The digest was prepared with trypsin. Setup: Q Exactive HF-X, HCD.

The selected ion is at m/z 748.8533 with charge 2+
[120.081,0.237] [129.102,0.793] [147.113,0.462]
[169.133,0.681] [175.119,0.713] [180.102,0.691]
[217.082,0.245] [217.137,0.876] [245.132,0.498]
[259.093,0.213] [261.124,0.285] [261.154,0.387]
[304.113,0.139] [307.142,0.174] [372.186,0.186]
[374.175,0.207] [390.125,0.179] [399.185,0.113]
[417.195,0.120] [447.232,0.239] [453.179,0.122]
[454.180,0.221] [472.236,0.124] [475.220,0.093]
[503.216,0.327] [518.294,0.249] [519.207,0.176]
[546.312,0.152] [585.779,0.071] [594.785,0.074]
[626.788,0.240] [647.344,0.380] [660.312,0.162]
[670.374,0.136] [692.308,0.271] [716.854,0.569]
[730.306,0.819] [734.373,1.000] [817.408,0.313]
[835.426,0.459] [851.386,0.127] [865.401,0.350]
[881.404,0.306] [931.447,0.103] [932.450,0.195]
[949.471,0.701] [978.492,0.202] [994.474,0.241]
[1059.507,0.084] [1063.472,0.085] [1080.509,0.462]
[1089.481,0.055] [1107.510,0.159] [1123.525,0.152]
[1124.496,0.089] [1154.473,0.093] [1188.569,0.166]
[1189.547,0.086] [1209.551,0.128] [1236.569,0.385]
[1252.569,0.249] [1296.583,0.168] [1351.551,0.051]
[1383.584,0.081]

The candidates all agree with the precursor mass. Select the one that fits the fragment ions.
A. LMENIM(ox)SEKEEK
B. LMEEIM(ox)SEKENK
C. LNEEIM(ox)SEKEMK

(B)
Match counts for b and y ions: 7 for A, 16 for B and 2 for C.

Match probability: 99%
Peak annotations: 129.10 -> y1-18 | 147.11 -> y1 | 217.14 -> a2 | 245.13 -> b2 | 261.15 -> y2 | 372.19 -> y3-18 | 374.18 -> b3 | 475.22 -> a4 | 503.22 -> b4 | 518.29 -> y4 | 626.79 -> y10^2 | 647.34 -> y5 | 660.31 -> y11-64^2 | 692.31 -> y11^2 | 716.85 -> prec-64^2 | 734.37 -> y6 | 817.41 -> y7-64 | 881.40 -> y7 | 994.47 -> y8 | 1089.48 -> b9-18 | 1107.51 -> b9 | 1123.53 -> y9 | 1188.57 -> y10-64 | 1236.57 -> b10 | 1252.57 -> y10